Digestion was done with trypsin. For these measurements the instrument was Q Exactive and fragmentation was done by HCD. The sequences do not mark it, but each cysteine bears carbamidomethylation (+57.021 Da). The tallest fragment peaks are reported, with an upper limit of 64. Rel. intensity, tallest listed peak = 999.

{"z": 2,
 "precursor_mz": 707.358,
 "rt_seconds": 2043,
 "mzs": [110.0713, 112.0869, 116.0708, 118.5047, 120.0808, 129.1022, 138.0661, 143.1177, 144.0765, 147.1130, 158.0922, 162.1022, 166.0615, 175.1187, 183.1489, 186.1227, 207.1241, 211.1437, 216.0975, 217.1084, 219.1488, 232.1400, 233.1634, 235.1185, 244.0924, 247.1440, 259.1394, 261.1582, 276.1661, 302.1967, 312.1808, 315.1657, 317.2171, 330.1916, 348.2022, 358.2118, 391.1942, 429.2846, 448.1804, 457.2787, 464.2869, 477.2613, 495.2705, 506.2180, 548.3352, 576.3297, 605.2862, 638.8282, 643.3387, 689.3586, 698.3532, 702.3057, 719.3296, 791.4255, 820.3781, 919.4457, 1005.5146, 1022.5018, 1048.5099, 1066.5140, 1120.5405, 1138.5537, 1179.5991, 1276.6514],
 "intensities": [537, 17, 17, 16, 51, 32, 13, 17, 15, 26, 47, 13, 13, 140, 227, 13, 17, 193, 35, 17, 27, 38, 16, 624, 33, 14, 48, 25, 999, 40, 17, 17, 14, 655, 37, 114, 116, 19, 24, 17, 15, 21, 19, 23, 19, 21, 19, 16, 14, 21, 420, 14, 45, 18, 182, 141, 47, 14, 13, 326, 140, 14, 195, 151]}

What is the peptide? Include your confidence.
HPLFVTNVDDTR
Chance of being right: 0.99

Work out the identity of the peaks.
ion	m/z
y_1	175.1187
y_2	276.1661
y_3	391.1942
y_4	506.2180
y_5	605.2862
y_6	719.3296
y_7	820.3781
y_8	919.4457
y_9	1066.5140
y_10	1179.5991
y_11	1276.6514
y_11²⁺	638.8282
b_2	235.1185
b_3	348.2022
b_4	495.2705
b_10	1138.5537
y_1-NH3	158.0922
y_2-NH3	259.1394
y_6-NH3	702.3057
y_9-H2O	1048.5099
b_2-H2O	217.1084
b_3-H2O	330.1916
b_4-H2O	477.2613
b_5-H2O	576.3297
b_7-H2O	791.4255
b_9-H2O	1005.5146
b_10-H2O	1120.5405
a_2	207.1241
p-H2O²⁺	698.3532
internal PL-CO	183.1489
internal PL	211.1437
internal TN	216.0975
internal FV-CO	219.1488
internal LF-CO	233.1634
internal FV	247.1440
internal LF	261.1582
internal VTN	315.1657
internal PLF	358.2118
internal PLFV	457.2787
immonium H	110.0713
immonium R-NH3	112.0869
immonium F	120.0808

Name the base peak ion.
For m/z 276.1661, the assignment is y_2: the last 2 residues (TR), charge 1+.

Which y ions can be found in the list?
y1, y2, y3, y4, y5, y6, y7, y8, y9, y10 and y11.

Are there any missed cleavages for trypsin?
No missed cleavages.